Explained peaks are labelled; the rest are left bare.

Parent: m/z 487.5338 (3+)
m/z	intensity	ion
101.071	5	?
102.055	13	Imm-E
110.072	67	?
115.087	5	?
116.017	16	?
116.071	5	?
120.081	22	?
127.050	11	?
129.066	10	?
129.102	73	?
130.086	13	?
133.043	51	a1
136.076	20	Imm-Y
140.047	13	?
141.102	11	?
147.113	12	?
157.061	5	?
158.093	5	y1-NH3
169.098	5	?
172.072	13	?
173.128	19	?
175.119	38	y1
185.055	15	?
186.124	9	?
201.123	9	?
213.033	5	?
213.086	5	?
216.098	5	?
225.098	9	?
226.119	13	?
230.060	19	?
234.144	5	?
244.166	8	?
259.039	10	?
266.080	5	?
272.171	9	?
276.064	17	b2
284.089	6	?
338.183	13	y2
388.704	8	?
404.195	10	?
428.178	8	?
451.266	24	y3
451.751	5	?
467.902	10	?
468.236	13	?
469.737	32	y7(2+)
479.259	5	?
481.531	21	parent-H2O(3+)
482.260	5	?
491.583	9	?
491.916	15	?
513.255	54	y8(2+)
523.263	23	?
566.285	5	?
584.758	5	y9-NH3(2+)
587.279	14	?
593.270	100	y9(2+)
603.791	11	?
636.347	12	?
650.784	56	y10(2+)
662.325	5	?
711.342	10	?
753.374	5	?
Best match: C(cam)DC(cam)SSREDIYR
Estimated probability: 99%
PTMs: carbamidomethylation on C1 and carbamidomethylation on C3 | Elemental formula: C56H89N19O23S2 | Bonds covered: 7 of 10 | Observed mass: 1459.580 Da

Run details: The analysed material came from Nematostella vectensis. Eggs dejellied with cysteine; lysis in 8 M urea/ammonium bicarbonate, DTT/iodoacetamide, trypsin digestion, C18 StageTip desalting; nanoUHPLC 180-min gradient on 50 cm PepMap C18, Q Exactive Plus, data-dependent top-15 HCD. Proteins were subjected to digestion with trypsin. The spectra were recorded with HCD fragmentation.